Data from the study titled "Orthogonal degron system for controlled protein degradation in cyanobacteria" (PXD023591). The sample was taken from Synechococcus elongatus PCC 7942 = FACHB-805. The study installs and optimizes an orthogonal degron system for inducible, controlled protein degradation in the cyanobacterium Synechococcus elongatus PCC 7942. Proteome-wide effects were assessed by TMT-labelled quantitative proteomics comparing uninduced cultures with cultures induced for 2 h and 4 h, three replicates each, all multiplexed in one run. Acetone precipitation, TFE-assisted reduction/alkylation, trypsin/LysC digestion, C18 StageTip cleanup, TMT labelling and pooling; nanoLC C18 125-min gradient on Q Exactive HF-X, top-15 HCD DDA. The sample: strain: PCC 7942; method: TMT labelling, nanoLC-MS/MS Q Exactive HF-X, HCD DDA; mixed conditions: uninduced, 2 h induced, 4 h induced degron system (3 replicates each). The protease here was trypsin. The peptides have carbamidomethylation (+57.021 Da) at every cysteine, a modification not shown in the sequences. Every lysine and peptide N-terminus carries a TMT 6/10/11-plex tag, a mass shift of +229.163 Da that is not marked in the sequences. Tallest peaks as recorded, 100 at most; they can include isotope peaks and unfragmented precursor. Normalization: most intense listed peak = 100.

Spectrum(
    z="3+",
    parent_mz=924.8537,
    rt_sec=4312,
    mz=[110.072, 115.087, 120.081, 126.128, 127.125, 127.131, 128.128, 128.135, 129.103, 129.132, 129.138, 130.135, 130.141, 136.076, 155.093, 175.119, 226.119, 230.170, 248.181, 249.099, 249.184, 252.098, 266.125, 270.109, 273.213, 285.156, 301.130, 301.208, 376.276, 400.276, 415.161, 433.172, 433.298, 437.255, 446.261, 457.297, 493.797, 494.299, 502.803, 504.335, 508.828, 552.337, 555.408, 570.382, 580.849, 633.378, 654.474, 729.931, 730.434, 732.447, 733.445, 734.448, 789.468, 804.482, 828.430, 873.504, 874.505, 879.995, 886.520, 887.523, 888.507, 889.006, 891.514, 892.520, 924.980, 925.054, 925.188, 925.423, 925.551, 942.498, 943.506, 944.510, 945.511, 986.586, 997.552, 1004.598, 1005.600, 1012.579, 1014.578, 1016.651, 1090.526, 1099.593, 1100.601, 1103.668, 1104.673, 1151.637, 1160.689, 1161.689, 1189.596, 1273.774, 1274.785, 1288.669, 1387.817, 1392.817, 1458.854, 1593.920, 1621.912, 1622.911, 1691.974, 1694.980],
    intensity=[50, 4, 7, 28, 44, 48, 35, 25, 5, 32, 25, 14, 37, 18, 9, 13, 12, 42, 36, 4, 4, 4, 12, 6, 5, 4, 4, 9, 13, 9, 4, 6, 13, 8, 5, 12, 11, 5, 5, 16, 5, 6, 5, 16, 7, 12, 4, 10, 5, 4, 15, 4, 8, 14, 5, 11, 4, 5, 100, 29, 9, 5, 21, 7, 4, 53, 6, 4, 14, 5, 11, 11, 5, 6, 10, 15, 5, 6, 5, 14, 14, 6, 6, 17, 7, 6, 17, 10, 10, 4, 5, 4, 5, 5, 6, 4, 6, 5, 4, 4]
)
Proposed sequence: AVGLYASLVGINAYHQPGVEAGK
Confidence in the match: confident, 99%
Mods: only the fixed ones
Molecular formula: C121[13C]8H204N30[15N]2O35
Theoretical neutral mass: 2771.5376 Da
Precursor error: +0.6 ppm
Explained intensity: 70%
Backbone bonds with an ion: 22 of 22
From protein: Glucose-6-phosphate isomerase (pgi, Q31LL0)
Protein's organism: Synechococcus elongatus
Peak annotations: y7+ at 886.520 | Imm-H at 110.072 | reporter ion at 127.131 | reporter ion at 127.125 | whole tag at 230.170 | reporter ion at 130.141 | reporter ion at 128.128 | reporter ion at 129.132 | y7+ M+1 at 887.523 | reporter ion at 126.128 | reporter ion at 128.135 | reporter ion at 129.138 | b7+ at 891.514 | Imm-Y at 136.076 | b10+ at 1160.689 | b9+ at 1103.668 | y3+ at 504.335 | b4+ at 570.382 | b8+ at 1004.598 | b5+ at 733.445 | reporter ion at 130.135 | b6+ at 804.482 | y2+ at 433.298 | y1+ at 376.276 | b3+ at 457.297 | int. HQ at 266.125 | y4+ at 633.378 | int. QP at 226.119 | b7-H2O+ at 873.504 | y8-NH3+ at 997.552 | b10+ M+1 at 1161.689 | b1+ at 301.208 | b2+ at 400.276 | y6+ at 789.468 | b9+ M+1 at 1104.673 | b7+ M+1 at 892.520 | b8-H2O+ at 986.586 | y9+ at 1151.637 | b14+ at 1621.912 | b13+ at 1458.854 | y8+ at 1014.578 | b14+ M+1 at 1622.911 | b8+ M+1 at 1005.600 | b15++ at 879.995 | b12+ at 1387.817 | b11+ M+1 at 1274.785 | a1+ at 273.213 | int. GIN at 285.156 | int. YH at 301.130 | b11+ at 1273.774 | a14+ at 1593.920 | b7-H2O+ M+1 at 874.505 | b5+ M+1 at 734.448 | y5+ at 732.447